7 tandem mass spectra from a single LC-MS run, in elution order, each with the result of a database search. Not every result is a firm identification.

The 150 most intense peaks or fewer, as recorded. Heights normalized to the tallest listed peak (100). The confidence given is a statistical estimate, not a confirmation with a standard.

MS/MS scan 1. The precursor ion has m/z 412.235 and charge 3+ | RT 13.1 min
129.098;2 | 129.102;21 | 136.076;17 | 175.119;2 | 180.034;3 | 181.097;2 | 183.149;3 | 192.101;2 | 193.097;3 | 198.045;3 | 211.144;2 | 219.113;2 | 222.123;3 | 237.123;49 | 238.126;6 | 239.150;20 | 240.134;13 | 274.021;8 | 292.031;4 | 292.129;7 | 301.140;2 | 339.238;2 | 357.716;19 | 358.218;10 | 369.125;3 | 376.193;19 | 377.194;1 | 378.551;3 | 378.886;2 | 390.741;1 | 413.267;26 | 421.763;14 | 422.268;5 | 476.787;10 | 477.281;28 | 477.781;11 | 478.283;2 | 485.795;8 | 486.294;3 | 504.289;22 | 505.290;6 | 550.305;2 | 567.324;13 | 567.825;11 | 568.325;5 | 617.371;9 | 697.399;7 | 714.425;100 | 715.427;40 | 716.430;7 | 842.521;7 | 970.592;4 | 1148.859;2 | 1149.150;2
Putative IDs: {"TYQKPIKSNR": "almost certain"}
Modifications: none; Calculated mass: 1233.6830 Da
Peak annotations: immonium Y (136.08) | y1 (175.12) | internal PI-CO (183.15) | internal PI (211.14) | a2 (237.12) | a2 M+1 (238.13) | internal YQ (292.13) | internal KPI (339.24) | y6++ (357.72) | y6++ M+1 (358.22) | y3 (376.19) | y3 M+1 (377.19) | y9+++ (378.55) | y9+++ M+1 (378.89) | y7++ (421.76) | y7++ M+1 (422.27) | y8-H2O++ (476.79) | y8-NH3++ (477.28) | y8-NH3++ M+1 (477.78) | y8-NH3++ M+2 (478.28) | y8++ (485.80) | y8++ M+1 (486.29) | y4 (504.29) | y4 M+1 (505.29) | y9++ (567.32) | y9++ M+1 (567.83) | y9++ M+2 (568.33) | y5 (617.37) | y6-NH3 (697.40) | y6 (714.43) | y6 M+1 (715.43) | y6 M+2 (716.43) | y7 (842.52)

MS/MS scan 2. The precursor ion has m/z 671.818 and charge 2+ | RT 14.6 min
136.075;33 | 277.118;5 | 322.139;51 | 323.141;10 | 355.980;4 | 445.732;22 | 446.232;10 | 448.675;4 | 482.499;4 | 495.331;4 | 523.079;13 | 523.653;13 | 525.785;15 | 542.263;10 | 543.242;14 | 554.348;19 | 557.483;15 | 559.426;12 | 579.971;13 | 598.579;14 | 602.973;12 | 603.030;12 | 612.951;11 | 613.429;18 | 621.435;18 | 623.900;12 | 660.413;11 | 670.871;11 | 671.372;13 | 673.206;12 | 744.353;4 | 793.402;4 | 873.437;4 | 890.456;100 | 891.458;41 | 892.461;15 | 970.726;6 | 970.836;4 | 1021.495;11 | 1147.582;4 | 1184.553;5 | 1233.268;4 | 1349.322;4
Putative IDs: {"SAYMPSSNTEKK": "highly likely"}
Modifications: none; Calculated mass: 1341.6235 Da
Peak annotations: immonium Y (136.08) | b3 (322.14) | b3 M+1 (323.14) | y8++ (445.73) | y8++ M+1 (446.23) | y7 (793.40) | y8 (890.46) | y8 M+1 (891.46) | y8 M+2 (892.46) | y9 (1021.50) | y10 (1184.55)

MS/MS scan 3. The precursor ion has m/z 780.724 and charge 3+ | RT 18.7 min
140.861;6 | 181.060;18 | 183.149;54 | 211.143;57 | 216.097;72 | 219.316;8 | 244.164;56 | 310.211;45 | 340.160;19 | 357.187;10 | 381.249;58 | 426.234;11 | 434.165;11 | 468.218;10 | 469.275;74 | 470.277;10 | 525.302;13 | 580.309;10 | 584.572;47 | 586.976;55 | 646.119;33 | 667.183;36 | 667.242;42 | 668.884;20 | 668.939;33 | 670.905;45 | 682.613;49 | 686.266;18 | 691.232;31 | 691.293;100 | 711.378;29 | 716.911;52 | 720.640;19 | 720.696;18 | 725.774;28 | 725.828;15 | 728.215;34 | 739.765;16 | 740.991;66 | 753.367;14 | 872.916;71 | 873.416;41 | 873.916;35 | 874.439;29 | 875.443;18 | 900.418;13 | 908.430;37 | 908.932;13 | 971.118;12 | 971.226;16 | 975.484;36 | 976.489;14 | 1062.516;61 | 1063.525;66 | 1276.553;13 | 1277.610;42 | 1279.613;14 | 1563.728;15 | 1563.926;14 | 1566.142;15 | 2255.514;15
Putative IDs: {"SQPIVAPNQQSQSTYNQPQPK": "almost certain"}
Modifications: none; Calculated mass: 2339.1506 Da
Peak annotations: b2 (216.10) | y2 (244.16) | internal PIV (310.21) | internal PNQ (340.16) | internal PIVA (381.25) | b4 (426.23) | internal PNQQ (468.22) | y4 (469.28) | y4 M+1 (470.28) | b5 (525.30) | y5-NH3 (580.31) | y6 (711.38) | y15++ (872.92) | y15++ M+1 (873.42) | y15++ M+2 (873.92) | y7 (874.44) | y7 M+1 (875.44) | y16++ (908.43) | y16++ M+1 (908.93) | y8 (975.48) | y8 M+1 (976.49) | y9 (1062.52) | y9 M+1 (1063.53) | y11 (1277.61)

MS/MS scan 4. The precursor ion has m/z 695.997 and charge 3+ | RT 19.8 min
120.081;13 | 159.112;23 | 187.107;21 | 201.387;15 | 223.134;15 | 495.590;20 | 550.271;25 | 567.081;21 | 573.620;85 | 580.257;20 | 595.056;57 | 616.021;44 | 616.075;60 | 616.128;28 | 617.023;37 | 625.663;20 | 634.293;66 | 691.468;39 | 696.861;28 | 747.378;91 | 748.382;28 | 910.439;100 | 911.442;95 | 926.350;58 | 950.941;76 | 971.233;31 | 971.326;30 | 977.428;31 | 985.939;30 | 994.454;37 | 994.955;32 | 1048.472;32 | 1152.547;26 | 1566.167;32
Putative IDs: {"VSSFRDNQNQYINNMQK": "highly likely"}
Modifications: none; Calculated mass: 2084.9698 Da
Peak annotations: immonium F (120.08) | a2 (159.11) | b2 (187.11) | b10-NH3++ (580.26) | y5 (634.29) | y6 (747.38) | y6 M+1 (748.38) | y7 (910.44) | y7 M+1 (911.44) | b9 (1048.47) | y9 (1152.55)

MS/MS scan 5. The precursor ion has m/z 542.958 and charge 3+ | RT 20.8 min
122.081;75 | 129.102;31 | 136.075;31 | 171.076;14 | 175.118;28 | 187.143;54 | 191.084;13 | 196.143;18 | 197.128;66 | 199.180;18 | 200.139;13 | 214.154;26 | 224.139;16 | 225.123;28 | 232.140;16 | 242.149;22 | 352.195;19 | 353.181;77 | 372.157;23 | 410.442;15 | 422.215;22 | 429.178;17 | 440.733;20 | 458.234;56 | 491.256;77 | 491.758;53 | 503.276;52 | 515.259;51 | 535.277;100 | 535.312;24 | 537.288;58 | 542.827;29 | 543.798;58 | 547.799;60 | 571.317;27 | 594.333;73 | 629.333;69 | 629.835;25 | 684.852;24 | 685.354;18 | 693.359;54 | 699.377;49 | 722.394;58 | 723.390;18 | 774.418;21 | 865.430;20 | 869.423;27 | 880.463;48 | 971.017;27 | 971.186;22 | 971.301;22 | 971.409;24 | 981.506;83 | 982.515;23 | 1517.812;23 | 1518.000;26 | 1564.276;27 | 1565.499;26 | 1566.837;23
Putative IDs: {"QLQYLTSAQYQRK": "almost certain"}
Modifications: none; Calculated mass: 1625.8526 Da
Peak annotations: y1-H2O (129.10) | immonium Y (136.08) | a2 (214.15) | b2-H2O (224.14) | b2-NH3 (225.12) | b2 (242.15) | b3-H2O (352.20) | b3-NH3 (353.18) | y7++ (440.73) | y8++ (491.26) | y8++ M+1 (491.76) | b4-H2O (515.26) | y9++ (547.80) | y4 (594.33) | y10++ (629.33) | y10++ M+1 (629.84) | y11-NH3++ (684.85) | y11-NH3++ M+1 (685.35) | y11++ (693.36) | y5 (722.39) | y7 (880.46) | y8 (981.51) | y8 M+1 (982.52)

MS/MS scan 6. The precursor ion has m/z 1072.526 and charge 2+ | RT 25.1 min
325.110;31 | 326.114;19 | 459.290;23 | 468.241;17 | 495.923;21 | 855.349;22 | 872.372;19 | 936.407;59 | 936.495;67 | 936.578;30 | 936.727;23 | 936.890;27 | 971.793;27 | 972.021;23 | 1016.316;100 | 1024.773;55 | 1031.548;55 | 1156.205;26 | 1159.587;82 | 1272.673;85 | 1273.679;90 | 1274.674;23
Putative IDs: {"EANEGASNVIETNNELAQIK": "about even"}
Peak annotations: y4 (459.29) | b9-NH3 (855.35) | b9 (872.37) | y10 (1159.59) | y11 (1272.67) | y11 M+1 (1273.68) | y11 M+2 (1274.67)

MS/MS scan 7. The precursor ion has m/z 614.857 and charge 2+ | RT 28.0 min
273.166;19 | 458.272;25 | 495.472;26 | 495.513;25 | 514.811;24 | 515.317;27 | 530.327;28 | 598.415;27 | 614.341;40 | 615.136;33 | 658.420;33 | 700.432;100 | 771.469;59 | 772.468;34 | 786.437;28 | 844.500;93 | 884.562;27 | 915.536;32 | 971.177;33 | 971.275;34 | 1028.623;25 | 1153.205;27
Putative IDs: {"AEIAWKELIR": "almost certain"}
Modifications: none; Calculated mass: 1227.6976 Da
Peak annotations: y7++ (458.27) | y8++ (514.81) | y8++ M+1 (515.32) | y4 (530.33) | y5 (658.42) | y6 (844.50) | y7 (915.54) | y8 (1028.62)

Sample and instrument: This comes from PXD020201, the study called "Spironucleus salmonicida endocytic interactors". Sample origin: Spironucleus salmonicida. Sample details: extract: native anti-HA co-immunoprecipitation eluate. Digestion protease: trypsin. Mass spectrometer used: Orbitrap Fusion Lumos.